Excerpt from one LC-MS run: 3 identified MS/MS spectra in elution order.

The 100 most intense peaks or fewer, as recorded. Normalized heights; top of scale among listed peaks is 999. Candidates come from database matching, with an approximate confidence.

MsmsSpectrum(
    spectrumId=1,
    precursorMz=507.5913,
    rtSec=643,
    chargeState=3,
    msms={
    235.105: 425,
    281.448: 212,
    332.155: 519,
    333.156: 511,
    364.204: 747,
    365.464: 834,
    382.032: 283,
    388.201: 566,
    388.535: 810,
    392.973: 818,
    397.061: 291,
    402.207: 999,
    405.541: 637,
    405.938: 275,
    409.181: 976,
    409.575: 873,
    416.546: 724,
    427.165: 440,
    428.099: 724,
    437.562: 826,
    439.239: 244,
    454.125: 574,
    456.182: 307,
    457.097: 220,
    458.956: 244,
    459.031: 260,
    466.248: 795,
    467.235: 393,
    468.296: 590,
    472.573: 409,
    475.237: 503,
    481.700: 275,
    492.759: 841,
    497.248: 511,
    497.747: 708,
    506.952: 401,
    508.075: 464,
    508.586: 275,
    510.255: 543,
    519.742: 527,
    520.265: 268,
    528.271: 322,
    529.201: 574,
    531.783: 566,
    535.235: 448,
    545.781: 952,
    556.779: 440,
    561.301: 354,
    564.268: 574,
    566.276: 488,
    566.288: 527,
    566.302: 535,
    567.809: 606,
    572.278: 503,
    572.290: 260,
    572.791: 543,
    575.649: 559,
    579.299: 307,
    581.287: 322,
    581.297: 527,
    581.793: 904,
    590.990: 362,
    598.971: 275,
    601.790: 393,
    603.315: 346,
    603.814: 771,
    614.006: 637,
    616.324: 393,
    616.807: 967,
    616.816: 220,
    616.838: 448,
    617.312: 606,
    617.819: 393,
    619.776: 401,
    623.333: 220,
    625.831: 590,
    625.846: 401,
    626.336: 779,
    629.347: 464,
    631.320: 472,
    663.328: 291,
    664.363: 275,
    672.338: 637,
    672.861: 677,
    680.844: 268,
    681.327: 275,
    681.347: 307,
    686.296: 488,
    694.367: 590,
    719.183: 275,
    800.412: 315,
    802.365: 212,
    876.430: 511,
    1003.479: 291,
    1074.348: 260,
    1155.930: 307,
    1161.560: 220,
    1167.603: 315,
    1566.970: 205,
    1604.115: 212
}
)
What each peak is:
mz,ion
528.271,y6
510.255,y10++
497.248,b9++
545.781,b10++
1161.560,b11
581.297,b11++
616.816,b12++
680.844,b13++
572.290,b11-H2O++
572.791,b11-NH3++
672.338,b13-NH3++
681.347,b13++ isotope
Top candidate: GHHLGKDFTPAAQAA - fairly high, 90%
Chemical formula: C67H101N21O20; Theoretical neutral mass: 1519.7532 Da; Backbone bonds with an ion: 6 of 14; Observed mass: 1519.752 Da; Order not shown by the fragments: G1-G5, K6-T9

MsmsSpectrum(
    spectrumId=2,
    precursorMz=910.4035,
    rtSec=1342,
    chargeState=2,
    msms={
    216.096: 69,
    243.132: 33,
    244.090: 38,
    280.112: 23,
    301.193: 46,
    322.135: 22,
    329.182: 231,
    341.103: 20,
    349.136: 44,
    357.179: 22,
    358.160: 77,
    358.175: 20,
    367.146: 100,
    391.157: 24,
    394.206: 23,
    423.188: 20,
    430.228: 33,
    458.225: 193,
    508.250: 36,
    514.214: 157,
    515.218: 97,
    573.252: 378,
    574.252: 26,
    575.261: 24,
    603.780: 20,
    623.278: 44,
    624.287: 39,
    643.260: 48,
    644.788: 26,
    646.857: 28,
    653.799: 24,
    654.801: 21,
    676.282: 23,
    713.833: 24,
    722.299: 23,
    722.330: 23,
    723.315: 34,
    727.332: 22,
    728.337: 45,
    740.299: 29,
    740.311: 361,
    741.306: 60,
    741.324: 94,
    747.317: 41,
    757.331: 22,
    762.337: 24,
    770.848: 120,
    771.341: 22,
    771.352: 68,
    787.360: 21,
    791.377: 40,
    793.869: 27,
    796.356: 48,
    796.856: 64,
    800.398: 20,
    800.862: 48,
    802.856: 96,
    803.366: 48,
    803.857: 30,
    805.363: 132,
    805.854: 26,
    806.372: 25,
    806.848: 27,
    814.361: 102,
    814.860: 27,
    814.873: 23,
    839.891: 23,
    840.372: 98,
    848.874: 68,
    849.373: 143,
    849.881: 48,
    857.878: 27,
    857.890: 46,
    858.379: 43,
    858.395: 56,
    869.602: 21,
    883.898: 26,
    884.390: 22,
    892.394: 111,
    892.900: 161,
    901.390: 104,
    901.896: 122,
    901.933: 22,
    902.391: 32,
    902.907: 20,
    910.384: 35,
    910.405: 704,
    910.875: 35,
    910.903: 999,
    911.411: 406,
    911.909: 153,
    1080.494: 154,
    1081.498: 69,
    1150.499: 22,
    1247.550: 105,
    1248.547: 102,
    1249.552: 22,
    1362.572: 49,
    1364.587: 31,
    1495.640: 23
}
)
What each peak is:
mz,ion
280.112,y3
367.146,y4
514.214,y5
643.260,y6
740.311,y7
1150.499,y11
1247.550,y12
1362.572,y13
802.856,y15++
216.096,b2
329.182,b3
458.225,b4
573.252,b5
757.331,b7
1080.494,b10
653.799,b12++
727.332,b13++
770.848,b14++
814.361,b15++
857.878,b16++
349.136,y4-H2O
722.299,y7-H2O
644.788,b12-H2O++
762.337,b14-NH3++
805.363,b15-H2O++
805.854,b15-NH3++
848.874,b16-H2O++
849.373,b16-NH3++
301.193,a3
430.228,a4
901.390,p-H2O++
910.405,p++
243.132,int(IE)
358.160,int(IED)
508.250,int(PSSHV)
515.218,y5 isotope
574.252,b5 isotope
771.352,b14++ isotope
814.860,b15++ isotope
849.881,b16-NH3++ isotope
858.379,b16++ isotope
901.896,p-H2O++ isotope
902.391,p-H2O++ 2nd isotope
910.903,p++ isotope
911.411,p++ 2nd isotope
911.909,p++ 3rd isotope
1081.498,b10 isotope
1248.547,y12 isotope
1249.552,y12 2nd isotope
Top candidate: TNIEDPSSHVPEFSSSS - high, 99%
Chemical formula: C76H114N20O32; Theoretical neutral mass: 1818.7908 Da; Backbone bonds with an ion: 13 of 16; Observed mass: 1818.792 Da; Order not shown by the fragments: T1-N2, S8-V10

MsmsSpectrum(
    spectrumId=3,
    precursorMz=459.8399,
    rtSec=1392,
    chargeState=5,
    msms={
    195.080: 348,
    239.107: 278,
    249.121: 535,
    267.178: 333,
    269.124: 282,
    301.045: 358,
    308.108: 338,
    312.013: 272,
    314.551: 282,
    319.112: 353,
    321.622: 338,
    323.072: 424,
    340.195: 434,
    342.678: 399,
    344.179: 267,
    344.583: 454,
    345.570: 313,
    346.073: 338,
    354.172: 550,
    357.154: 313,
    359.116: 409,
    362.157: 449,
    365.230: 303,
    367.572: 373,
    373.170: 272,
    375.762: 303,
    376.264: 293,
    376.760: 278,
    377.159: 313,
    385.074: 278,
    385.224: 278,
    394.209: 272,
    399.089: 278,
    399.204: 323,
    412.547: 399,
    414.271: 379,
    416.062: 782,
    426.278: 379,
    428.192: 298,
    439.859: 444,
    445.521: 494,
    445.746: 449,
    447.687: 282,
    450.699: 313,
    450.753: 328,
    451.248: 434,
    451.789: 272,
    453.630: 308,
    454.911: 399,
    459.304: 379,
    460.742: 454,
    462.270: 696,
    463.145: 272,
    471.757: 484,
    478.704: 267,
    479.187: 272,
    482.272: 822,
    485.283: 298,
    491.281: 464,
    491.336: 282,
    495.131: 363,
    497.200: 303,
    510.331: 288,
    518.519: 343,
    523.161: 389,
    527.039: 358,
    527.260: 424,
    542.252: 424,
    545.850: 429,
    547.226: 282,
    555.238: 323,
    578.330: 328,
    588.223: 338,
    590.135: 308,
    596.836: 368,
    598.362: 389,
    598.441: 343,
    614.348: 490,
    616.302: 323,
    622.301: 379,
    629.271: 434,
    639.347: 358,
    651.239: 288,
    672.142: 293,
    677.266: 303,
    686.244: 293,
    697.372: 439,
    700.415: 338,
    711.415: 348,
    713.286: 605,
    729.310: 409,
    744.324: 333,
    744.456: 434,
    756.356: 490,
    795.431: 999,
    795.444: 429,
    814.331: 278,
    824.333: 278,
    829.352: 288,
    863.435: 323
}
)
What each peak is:
mz,ion
385.224,y3
482.272,y4
795.431,y7
462.270,y8++
478.704,b8++
249.121,a2
Top candidate: FEEHTQSPIFVGKVVDPTHK - fairly high, 90%
Chemical formula: C105H159N27O31; Theoretical neutral mass: 2294.1695 Da; Backbone bonds with an ion: 5 of 19; Observed mass: 2294.163 Da; Order not shown by the fragments: F1-P8, I9-G12, V14-D16, T18-K20

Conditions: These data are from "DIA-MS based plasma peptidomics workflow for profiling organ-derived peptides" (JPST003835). Sample origin: Mus musculus. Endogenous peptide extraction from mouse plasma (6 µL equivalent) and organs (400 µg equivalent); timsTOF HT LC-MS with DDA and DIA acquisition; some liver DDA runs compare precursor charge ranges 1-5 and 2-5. Measurement was carried out with no protease digestion. The experiment used timsTOF HT as its mass spectrometer.